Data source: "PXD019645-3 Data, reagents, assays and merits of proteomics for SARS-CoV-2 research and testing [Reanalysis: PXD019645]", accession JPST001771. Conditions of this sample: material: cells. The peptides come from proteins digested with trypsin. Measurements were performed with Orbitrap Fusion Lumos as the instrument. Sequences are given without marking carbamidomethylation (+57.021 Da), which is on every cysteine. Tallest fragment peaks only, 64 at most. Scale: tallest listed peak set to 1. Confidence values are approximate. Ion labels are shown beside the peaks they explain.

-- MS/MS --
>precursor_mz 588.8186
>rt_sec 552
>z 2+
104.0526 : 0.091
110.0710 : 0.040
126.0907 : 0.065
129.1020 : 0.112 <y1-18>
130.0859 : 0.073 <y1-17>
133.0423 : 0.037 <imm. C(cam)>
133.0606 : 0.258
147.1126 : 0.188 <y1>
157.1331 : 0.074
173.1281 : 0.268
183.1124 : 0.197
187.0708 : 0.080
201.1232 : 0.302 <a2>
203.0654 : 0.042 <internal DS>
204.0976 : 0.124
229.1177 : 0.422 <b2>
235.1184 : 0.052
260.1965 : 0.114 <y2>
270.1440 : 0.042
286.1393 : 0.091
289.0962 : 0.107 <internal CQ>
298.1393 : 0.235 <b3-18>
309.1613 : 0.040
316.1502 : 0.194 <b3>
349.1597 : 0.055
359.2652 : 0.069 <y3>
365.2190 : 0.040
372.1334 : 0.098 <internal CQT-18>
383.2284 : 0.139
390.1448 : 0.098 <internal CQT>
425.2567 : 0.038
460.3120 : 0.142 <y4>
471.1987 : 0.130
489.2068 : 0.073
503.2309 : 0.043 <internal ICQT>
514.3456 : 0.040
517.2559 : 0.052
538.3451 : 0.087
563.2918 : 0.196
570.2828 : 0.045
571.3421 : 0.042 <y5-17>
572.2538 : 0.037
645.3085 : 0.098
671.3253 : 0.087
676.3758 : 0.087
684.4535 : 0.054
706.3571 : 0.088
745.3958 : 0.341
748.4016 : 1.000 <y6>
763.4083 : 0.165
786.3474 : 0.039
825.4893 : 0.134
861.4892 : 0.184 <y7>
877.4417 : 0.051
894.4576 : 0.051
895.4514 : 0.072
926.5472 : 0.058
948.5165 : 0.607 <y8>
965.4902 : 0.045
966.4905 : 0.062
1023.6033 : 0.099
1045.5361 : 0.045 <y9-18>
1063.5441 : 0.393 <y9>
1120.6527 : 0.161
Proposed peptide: LDSICQTVLK
ID confidence: 99%
Other candidates: none in contention
Modified residues: only the fixed ones | Calculated monoisotopic mass: 1175.6220 Da | Share of listed intensity explained: 53% | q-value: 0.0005 | Residues the ladder does not order: C5-Q6